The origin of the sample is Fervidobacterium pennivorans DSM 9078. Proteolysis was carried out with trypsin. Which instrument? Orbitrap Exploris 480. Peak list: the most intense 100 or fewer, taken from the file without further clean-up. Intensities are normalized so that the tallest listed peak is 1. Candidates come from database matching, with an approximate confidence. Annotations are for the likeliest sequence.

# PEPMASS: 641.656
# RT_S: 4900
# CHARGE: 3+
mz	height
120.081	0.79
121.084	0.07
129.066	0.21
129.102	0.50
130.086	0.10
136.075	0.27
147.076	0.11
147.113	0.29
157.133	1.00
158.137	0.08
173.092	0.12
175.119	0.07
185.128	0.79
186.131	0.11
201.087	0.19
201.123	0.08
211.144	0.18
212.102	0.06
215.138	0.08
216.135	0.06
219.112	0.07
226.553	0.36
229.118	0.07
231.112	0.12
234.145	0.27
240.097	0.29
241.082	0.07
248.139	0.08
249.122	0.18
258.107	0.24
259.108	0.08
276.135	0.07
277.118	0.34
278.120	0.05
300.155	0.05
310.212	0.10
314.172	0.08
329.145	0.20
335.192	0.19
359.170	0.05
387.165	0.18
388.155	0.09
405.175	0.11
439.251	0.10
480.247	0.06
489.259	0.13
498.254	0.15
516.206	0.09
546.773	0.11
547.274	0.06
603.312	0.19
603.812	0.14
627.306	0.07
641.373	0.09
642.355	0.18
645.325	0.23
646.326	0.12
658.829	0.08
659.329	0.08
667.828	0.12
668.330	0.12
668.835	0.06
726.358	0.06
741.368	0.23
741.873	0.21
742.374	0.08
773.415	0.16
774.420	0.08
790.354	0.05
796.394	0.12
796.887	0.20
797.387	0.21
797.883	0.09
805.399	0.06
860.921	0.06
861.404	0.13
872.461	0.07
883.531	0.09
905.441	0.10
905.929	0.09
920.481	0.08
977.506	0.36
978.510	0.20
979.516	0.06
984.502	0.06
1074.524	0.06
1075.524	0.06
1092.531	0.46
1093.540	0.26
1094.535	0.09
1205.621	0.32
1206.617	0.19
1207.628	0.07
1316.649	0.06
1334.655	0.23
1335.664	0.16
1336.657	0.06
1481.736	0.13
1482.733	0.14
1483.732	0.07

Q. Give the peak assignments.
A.
y1 147.113
y2 234.145
y3 335.192
y4 498.254
y5 645.325
y6 773.415
y7 920.481
y8 977.506
y8^2 489.259
y9 1092.531
y9^2 546.773
y10 1205.621
y10^2 603.312
y11 1334.655
y11^2 667.828
y12 1481.736
y12^2 741.368
y13^2 805.399
y15^2 905.441
b2 185.128
b3 314.172
y1-H2O 129.102
y1-NH3 130.086
y2-H2O 216.135
y4-H2O 480.247
y5-H2O 627.306
y9-H2O 1074.524
y11-H2O 1316.649
y11-H2O^2 658.829
y13-H2O^2 796.394
y13-NH3^2 796.887
y14-H2O^2 860.921
y14-NH3^2 861.404
a2 157.133
int AE-CO 173.092
int AE 201.087
int ID-CO 201.123
int ID 229.118
int EQ-H2O 240.097
int QF-CO 248.139
int FE-CO 249.122
int EQ 258.107
int FE-H2O 259.108
int QF 276.135
int FE 277.118
int AEQ 329.145
int EQF-H2O 387.165
int EQF 405.175
imm F 120.081
imm Y 136.075
imm F M+1 121.084
a2 M+1 158.137
b2 M+1 186.131
int FE M+1 278.120
y9^2 M+1 547.274
y10^2 M+1 603.812
y5 M+1 646.326
y11-H2O^2 M+1 659.329
y11^2 M+1 668.330
y11^2 M+2 668.835
y12^2 M+1 741.873
y12^2 M+2 742.374
y6 M+1 774.420
y13-NH3^2 M+1 797.387
y13-NH3^2 M+2 797.883
y8 M+1 978.510
y8 M+2 979.516
y9-H2O M+1 1075.524
y9 M+1 1093.540
y9 M+2 1094.535
y10 M+1 1206.617
y10 M+2 1207.628
y11 M+1 1335.664
y11 M+2 1336.657
y12 M+1 1482.733
y12 M+2 1483.732

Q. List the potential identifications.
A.
  LAEQFEIDGFKFYTSK (confidence 99%)

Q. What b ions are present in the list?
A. b2 and b3.

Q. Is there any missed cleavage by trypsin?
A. Cleavage was missed after K11, for a total of 1.

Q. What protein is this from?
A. Rubrerythrin diiron-binding domain-containing protein (Ferpe_2009, H9UEW3), residues 7 to 22.